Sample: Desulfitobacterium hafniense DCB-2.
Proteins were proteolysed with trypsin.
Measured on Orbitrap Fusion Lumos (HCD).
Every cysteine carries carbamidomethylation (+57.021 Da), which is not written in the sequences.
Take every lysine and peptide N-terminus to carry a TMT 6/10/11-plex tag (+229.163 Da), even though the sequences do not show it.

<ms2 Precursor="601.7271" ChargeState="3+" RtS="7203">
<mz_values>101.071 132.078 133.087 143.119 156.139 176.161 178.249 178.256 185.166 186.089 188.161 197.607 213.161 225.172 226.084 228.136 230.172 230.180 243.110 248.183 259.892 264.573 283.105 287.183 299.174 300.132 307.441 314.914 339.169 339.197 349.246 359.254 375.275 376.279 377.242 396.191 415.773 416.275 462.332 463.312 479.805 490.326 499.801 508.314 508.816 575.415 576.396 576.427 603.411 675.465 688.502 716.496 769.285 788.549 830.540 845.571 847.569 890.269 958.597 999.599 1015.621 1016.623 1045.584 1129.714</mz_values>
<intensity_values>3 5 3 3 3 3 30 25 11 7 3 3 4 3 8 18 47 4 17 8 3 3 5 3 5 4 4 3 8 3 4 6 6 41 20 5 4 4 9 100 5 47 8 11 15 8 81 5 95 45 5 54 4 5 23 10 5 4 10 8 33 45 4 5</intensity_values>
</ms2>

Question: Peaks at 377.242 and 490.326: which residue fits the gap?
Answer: The difference is 113.084, which corresponds to leucine or isoleucine (L/I), residue mass 113.084.

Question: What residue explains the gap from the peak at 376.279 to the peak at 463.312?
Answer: gap=87.033; residue=serine (S); residue mass=87.032

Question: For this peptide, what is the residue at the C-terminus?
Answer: Lysine, written K.

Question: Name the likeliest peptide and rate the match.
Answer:
1) FLILNQGLVLSK [very strong]

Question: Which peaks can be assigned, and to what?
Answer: 376.279 = y_1, 463.312 = y_2, 576.396 = y_3, 675.465 = y_4, 788.549 = y_5, 845.571 = y_6, 377.242 = b_1, 490.326 = b_2, 603.411 = b_3, 716.496 = b_4, 830.540 = b_5, 958.597 = b_6, 1015.621 = b_7, 359.254 = y_1-NH3, 349.246 = a_1, 462.332 = a_2, 575.415 = a_3, 688.502 = a_4, 185.166 = int. LV-CO, 186.089 = int. QG, 213.161 = int. LV, 228.136 = int. LN, 243.110 = int. NQ, 299.174 = int. QGL, 300.132 = int. NQG, 101.071 = imm. Q, 230.172 = tag ion

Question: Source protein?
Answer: Stage 0 sporulation protein A homolog (Dhaf_1005, B8FYH8), residues 165 to 176.

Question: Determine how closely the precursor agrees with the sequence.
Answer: Using the theoretical m/z of 601.7218, one obtains an error of +8.8 ppm.